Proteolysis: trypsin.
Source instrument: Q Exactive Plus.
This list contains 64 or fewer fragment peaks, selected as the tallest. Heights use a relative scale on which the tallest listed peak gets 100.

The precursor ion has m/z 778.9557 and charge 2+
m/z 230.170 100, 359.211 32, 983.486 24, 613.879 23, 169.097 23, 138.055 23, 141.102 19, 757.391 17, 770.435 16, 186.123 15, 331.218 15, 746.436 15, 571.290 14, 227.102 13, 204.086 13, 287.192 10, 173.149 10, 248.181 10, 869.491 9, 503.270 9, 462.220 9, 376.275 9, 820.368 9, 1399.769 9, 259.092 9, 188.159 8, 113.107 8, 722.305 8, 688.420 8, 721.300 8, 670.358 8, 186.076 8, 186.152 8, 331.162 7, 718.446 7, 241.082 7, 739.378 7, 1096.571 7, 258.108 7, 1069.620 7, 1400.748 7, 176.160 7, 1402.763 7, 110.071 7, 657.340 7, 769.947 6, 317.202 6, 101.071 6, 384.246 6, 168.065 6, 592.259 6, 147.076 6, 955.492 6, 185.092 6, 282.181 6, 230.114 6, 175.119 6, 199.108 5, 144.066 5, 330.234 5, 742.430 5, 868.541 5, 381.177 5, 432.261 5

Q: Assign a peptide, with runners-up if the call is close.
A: [TMT6plex]-ESGPGLVK[TMT6plex]PSQ
Match probability: 99%

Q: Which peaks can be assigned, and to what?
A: 101.071 (imm Q); 147.076 (y_1); 230.170 (cleaved tag); 331.162 (y_3); 331.218 (a_1); 359.211 (b_1); 503.270 (b_3); 613.879 (b_8^2); 657.340 (b_5); 688.420 (y_4); 742.430 (a_6); 769.947 (precursor-H2O^2); 770.435 (b_6); 869.491 (b_7)

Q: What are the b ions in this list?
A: b1, b3, b5, b6, b7 and b8.

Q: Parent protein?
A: Ig mu chain C region (IGHM, A0A3Q2H908), residues 25 to 35; it is shared, with other genes numbering 5.